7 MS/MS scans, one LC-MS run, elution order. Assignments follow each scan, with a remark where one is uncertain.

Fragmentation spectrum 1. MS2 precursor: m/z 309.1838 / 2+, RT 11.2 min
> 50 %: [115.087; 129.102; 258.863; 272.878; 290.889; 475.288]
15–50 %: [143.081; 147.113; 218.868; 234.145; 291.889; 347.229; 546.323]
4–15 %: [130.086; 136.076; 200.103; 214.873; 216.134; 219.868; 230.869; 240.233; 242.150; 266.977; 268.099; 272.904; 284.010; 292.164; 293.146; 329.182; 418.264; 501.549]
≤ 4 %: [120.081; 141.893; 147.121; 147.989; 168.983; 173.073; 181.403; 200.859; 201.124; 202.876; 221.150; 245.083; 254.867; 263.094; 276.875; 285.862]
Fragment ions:
  147.113 y(1) +K
  234.145 y(2) +S
  347.229 y(3) +L
  418.264 y(4) +A
  475.288 y(5) +G
  546.323 y(6) +A
  143.081 b(2) +AA
  200.103 b(3) +G
  129.102 y(1)-H2O
  130.086 y(1)-NH3
  216.134 y(2)-H2O
  201.124 y(4)-NH3 2+
  115.087 a(2)
  242.150 internal GAL
  329.182 internal GALS
Ranking:
1) AAGALSK (highly likely)

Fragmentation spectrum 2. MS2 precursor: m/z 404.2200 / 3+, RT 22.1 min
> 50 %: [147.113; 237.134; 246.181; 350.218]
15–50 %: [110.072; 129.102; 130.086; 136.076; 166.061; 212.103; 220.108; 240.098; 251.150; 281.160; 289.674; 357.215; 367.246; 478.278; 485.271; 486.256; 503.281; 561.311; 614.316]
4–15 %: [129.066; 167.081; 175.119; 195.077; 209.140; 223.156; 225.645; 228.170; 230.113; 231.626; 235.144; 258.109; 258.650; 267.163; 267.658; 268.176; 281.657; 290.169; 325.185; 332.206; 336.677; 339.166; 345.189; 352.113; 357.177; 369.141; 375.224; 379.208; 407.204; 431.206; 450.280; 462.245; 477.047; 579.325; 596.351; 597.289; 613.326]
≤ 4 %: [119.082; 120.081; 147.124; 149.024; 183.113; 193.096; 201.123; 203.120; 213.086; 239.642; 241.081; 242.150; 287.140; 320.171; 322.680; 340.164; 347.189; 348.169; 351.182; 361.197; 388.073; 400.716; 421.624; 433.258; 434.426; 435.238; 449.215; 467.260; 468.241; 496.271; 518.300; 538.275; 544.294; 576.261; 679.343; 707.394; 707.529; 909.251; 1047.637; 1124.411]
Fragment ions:
  147.113 y(1) +K
  246.181 y(2) +V
  375.224 y(3) +E
  503.281 y(4) +Q
  237.134 b(2) +VH
  350.218 b(3) +L
  478.278 b(4) +Q
  239.642 b(4) 2+
  579.325 b(5) +T
  290.169 b(5) 2+
  129.102 y(1)-H2O
  130.086 y(1)-NH3
  228.170 y(2)-H2O
  357.215 y(3)-H2O
  485.271 y(4)-H2O
  486.256 y(4)-NH3
  613.326 y(5)-H2O
  614.316 y(5)-NH3
  332.206 b(3)-H2O
  561.311 b(5)-H2O
  281.160 b(5)-H2O 2+
  345.189 b(6)-H2O 2+
  209.140 a(2)
  450.280 a(4)
  212.103 internal QT-H2O
  223.156 internal HL-CO
  230.113 internal QT
  240.098 internal QE-H2O
  242.150 internal LQ
  251.150 internal HL
  258.109 internal QE
  339.166 internal QEV-H2O
  357.177 internal QEV
  379.208 internal HLQ
  110.072 immonium H
Ranking:
1) VHLQTQQEVK isolated at M+1 (more likely than not)
2) VHLQTQ[+0.9840]QEVK (less likely)
A deamidated peptide is hard to tell from a heavier isotope of the unmodified one.

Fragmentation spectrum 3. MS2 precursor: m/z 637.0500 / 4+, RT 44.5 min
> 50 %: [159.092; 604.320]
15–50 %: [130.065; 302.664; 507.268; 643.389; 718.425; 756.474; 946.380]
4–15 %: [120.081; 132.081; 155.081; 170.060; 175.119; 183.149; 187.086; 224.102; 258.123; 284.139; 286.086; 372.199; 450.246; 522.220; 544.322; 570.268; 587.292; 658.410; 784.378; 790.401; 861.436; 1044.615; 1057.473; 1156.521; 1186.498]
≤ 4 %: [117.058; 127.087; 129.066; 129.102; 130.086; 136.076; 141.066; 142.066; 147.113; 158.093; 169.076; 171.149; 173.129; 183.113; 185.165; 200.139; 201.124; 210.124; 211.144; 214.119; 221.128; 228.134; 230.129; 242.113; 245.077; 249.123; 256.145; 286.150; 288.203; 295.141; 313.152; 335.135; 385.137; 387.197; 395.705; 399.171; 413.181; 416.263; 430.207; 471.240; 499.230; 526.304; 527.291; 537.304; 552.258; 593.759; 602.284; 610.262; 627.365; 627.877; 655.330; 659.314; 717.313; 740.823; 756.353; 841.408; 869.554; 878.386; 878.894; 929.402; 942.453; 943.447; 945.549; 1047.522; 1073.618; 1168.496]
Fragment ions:
  175.119 y(1) +R
  450.246 y(3) +FQ
  507.268 y(4) +G
  604.320 y(5) +P
  302.664 y(5) 2+
  790.401 y(6) +W
  395.705 y(6) 2+
  861.436 y(7) +A
  1047.522 y(8) +W
  129.066 b(2) +GA
  372.199 b(4) +SR
  655.330 b(6) +PW
  784.378 b(7) +E
  841.408 b(8) +G
  942.453 b(9) +T
  1057.473 b(10) +D
  1186.498 b(11) +E
  593.759 b(11) 2+
  878.386 b(17) 2+
  158.093 y(1)-NH3
  286.150 y(2)-NH3
  587.292 y(5)-NH3
  387.197 y(6)-NH3 2+
  1156.521 y(20)-H2O 2+
  1168.496 b(11)-H2O
  740.823 b(15)-H2O 2+
  127.087 internal PG-CO
  155.081 internal PG
  224.102 internal PGS-H2O
  230.129 internal AW-CO
  242.113 internal PGS
  245.077 internal DE
  256.145 internal PW-CO
  258.123 internal AW
  284.139 internal PW
  313.152 internal PGSA
  413.181 internal PWE
  430.207 internal PGFQ
  499.230 internal PGSAW
  570.268 internal PGSAWA
  120.081 immonium F
  159.092 immonium W
Ranking:
1) GASRPWEGTDEPGSAWAWPGFQR (highly likely)

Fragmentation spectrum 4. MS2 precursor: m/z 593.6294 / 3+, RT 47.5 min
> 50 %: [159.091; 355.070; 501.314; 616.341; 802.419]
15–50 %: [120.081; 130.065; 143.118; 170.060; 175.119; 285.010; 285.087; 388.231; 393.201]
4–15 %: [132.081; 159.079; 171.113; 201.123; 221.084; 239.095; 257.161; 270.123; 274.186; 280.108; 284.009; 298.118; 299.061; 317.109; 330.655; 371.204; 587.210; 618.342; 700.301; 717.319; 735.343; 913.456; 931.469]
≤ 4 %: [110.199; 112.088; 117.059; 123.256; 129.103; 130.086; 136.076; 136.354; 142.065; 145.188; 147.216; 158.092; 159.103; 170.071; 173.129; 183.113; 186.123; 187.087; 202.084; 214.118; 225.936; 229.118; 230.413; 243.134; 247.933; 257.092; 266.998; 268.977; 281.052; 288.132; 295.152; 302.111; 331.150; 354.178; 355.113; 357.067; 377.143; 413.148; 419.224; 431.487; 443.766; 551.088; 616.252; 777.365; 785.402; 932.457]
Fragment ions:
  175.119 y(1) +R
  274.186 y(2) +V
  388.231 y(3) +N
  501.314 y(4) +L
  616.341 y(5) +D
  802.419 y(6) +W
  931.469 y(7) +E
  201.123 b(2) +IS
  158.092 y(1)-NH3
  257.161 y(2)-NH3
  371.204 y(3)-NH3
  785.402 y(6)-NH3
  393.201 y(6)-NH3 2+
  913.456 y(7)-H2O
  183.113 b(2)-H2O
  717.319 b(7)-H2O
  173.129 a(2)
  143.118 internal GL-CO
  171.113 internal GL
  186.123 internal NV-CO
  202.084 internal SN
  214.118 internal NV
  229.118 internal DL
  243.134 internal LE
  302.111 internal WD
  317.109 internal SNN[+0.9840]
  377.143 internal NN[+0.9840]F
  112.088 immonium R-NH3
  120.081 immonium F
  159.091 immonium W
Ranking:
1) ISNN[+0.9840]FTGLEWDLNVR (about even)
2) ISN[+0.9840]NFTGLEWDLNVR (about even)
The fragments leave the site open.

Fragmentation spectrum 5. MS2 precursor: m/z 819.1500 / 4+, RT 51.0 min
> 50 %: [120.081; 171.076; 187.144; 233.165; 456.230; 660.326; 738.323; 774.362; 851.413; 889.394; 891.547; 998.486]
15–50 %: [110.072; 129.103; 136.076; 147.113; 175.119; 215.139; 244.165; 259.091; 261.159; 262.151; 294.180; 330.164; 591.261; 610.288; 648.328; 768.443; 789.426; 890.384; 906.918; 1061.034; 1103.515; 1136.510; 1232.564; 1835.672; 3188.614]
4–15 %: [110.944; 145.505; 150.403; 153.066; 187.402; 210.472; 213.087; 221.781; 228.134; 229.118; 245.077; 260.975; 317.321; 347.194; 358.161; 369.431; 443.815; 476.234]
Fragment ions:
  175.119 y(1) +R
  262.151 y(2) +S
  456.230 y(4) +GH
  660.326 y(6) +GF
  774.362 y(7) +N
  889.394 y(8) +D
  1103.515 y(10) +TI
  1232.564 y(11) +E
  1136.510 b(9)-H2O
  906.918 b(15)-NH3 2+
  330.164 internal VET
  110.072 immonium H
  120.081 immonium F
Ranking:
1) [+42.0106]-EEITMEHLEPHLQAEIVETIDNGFGHSR (highly likely)

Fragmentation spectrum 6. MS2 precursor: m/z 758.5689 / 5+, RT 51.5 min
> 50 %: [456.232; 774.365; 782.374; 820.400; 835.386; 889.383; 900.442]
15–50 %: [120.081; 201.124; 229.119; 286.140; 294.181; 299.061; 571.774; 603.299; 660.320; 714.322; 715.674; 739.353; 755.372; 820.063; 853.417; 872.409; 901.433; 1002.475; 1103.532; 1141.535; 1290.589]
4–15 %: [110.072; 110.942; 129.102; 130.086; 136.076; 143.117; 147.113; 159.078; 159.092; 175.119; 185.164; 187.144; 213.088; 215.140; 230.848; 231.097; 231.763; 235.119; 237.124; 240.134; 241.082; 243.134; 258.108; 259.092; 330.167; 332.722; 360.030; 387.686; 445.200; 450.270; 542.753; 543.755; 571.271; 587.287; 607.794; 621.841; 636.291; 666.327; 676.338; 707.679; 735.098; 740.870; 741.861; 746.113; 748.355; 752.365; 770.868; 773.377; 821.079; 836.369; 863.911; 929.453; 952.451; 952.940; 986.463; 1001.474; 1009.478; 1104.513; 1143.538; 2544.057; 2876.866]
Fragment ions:
  175.119 y(1) +R
  456.232 y(4) +GHS
  603.299 y(5) +F
  660.320 y(6) +G
  774.365 y(7) +N
  387.686 y(7) 2+
  889.383 y(8) +D
  445.200 y(8) 2+
  1002.475 y(9) +I
  1103.532 y(10) +T
  666.327 y(12) 2+ +VE
  929.453 b(8)
  1290.589 b(11) +TME
  714.322 b(12) 2+ +H
  770.868 b(13) 2+ +L
  835.386 b(14) 2+ +E
  952.451 b(16) 2+ +PH
  715.674 b(18) 3+ +LQ
  739.353 b(19) 3+ +A
  782.374 b(20) 3+ +E
  820.063 b(21) 3+ +I
  543.755 y(10)-NH3 2+
  1143.538 b(10)-H2O
  187.144 internal IT-CO
  201.124 internal VE-CO
  213.088 internal ET-H2O
  215.140 internal IT
  229.119 internal VE
  231.097 internal ET
  235.119 internal PH
  241.082 internal EE-H2O
  243.134 internal EI
  259.092 internal EE
  330.167 internal VET
  676.338 internal PHLQAE
  110.072 immonium H
  120.081 immonium F
  159.092 immonium W
  820.400 b(21) 3+ iso1
Ranking:
1) AGWSREEITMEHLEPHLQAEIVETIDNGFGHSR (almost certain)

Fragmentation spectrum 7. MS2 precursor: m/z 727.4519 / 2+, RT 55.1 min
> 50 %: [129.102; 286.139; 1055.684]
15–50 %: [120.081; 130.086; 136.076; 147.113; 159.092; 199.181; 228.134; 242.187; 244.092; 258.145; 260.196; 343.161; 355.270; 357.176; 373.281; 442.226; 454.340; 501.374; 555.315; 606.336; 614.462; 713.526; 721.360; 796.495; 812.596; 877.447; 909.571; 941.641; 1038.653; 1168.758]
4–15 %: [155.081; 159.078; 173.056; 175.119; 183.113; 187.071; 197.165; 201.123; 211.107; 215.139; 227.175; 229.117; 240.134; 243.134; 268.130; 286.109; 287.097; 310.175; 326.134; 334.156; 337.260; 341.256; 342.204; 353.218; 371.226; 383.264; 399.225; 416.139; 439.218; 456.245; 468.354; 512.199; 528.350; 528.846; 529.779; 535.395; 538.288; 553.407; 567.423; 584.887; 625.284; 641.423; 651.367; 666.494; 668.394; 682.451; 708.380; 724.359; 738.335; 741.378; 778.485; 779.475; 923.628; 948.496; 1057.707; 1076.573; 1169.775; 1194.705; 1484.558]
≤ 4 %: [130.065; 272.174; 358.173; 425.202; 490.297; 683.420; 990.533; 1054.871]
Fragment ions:
  147.113 y(1) +K
  260.196 y(2) +L
  373.281 y(3) +L
  501.374 y(4) +K
  614.462 y(5) +L
  713.526 y(6) +V
  812.596 y(7) +V
  941.641 y(8) +E
  1055.684 y(9) +N
  528.350 y(9) 2+
  1168.758 y(10) +I
  584.887 y(10) 2+
  641.423 y(11) 2+ +I
  173.056 b(2) +GD
  286.139 b(3) +I
  399.225 b(4) +I
  741.378 b(7) +NEV
  1194.705 b(11)
  129.102 y(1)-H2O
  130.086 y(1)-NH3
  242.187 y(2)-H2O
  355.270 y(3)-H2O
  923.628 y(8)-H2O
  1038.653 y(9)-NH3
  268.130 b(3)-H2O
  625.284 b(6)-NH3
  724.359 b(7)-NH3
  258.145 a(3)
  371.226 a(4)
  199.181 internal II-CO
  201.123 internal DI-CO
  227.175 internal II
  228.134 internal IN
  229.117 internal DI
  244.092 internal NE
  341.256 internal VLK
  342.204 internal DII
  343.161 internal NEV
  357.176 internal INE
  442.226 internal NEVV
  454.340 internal VLKL
  456.245 internal DIIN
  468.354 internal LKLL
Ranking:
1) GDIINEVVLKLLK (almost certain)

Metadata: Sample from Homo sapiens. The digesting enzyme was trypsin. Fragmented by HCD.